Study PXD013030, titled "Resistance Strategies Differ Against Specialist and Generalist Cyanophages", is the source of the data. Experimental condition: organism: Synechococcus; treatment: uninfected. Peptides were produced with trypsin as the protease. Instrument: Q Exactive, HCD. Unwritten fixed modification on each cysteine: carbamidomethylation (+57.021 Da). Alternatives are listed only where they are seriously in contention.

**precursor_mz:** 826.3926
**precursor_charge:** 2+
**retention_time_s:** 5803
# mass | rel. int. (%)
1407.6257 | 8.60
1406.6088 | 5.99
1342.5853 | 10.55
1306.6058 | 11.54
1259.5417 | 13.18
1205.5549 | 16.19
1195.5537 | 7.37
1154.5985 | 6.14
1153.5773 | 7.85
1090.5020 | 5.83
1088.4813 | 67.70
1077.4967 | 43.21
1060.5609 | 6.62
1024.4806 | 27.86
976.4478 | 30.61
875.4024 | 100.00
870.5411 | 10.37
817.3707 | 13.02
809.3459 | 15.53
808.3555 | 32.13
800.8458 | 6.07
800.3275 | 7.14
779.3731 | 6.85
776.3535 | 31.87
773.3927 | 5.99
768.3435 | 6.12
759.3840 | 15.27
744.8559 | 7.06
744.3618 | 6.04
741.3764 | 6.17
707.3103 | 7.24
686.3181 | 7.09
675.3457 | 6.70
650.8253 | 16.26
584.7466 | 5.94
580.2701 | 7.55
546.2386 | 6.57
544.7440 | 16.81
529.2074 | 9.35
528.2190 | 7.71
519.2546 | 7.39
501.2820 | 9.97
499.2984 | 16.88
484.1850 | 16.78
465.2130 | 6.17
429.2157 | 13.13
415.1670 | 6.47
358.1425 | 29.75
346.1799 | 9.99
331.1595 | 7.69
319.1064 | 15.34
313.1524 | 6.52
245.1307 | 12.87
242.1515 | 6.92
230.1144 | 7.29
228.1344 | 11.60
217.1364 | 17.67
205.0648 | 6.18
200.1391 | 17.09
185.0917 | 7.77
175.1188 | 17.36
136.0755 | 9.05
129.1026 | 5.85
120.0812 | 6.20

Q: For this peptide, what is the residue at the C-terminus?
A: Arginine, i.e. R.

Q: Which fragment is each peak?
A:
m/z 175.12: y1
m/z 519.25: y5
m/z 707.31: y7
m/z 875.40: y9
m/z 976.45: y10
m/z 1077.50: y11
m/z 1205.55: y12
m/z 1306.61: y13
m/z 245.13: b2
m/z 346.18: b3
m/z 429.22: b4-H2O
m/z 217.14: a2
m/z 230.11: internal-SAA
m/z 313.15: internal-TTQ-H2O
m/z 331.16: internal-TTQ

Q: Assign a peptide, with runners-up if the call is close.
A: MLTTQTTPAGMSAAN(+0.98)R (fairly confident)

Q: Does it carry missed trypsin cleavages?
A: Missed cleavages: none.

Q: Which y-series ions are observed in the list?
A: y1, y5, y7, y9, y10, y11, y12 and y13.